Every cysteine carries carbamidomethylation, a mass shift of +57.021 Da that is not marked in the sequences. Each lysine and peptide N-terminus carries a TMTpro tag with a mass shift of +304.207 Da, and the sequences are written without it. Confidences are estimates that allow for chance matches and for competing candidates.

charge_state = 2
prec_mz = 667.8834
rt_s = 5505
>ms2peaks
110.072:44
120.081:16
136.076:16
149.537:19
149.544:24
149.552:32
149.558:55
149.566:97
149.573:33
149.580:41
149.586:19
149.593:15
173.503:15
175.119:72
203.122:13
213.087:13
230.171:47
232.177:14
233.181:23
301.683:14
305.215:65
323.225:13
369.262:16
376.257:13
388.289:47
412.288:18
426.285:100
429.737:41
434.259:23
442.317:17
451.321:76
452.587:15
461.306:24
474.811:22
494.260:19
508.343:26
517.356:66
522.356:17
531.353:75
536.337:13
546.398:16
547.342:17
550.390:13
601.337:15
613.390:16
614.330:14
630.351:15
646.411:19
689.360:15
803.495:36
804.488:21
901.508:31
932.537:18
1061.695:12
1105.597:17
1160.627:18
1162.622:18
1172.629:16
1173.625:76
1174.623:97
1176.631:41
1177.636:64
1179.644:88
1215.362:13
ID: ELVASAGLDR 90%
Molecular formula: C51[13C]7H100N14[15N]2O19 | Precursor error: -0.3 ppm | Bonds covered: 6 of 9 | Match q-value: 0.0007 | From protein: WD repeat-containing protein 48 (Wdr48, Q8BH57) | Location: 130-139 | Species: Mus musculus
Explained peaks: y1 at 175.119, intact tag at 305.215, b1 at 434.259, b2 at 547.342, b3 at 646.411, y7 at 689.360, b5 at 804.488, y9 at 901.508, b7 at 932.537

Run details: The sample under study is from Mus musculus. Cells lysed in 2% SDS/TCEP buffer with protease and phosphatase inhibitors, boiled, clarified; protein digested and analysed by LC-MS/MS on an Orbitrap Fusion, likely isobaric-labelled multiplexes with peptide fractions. Proteins were subjected to digestion with trypsin. Fragmentation: HCD; instrument: Orbitrap Fusion.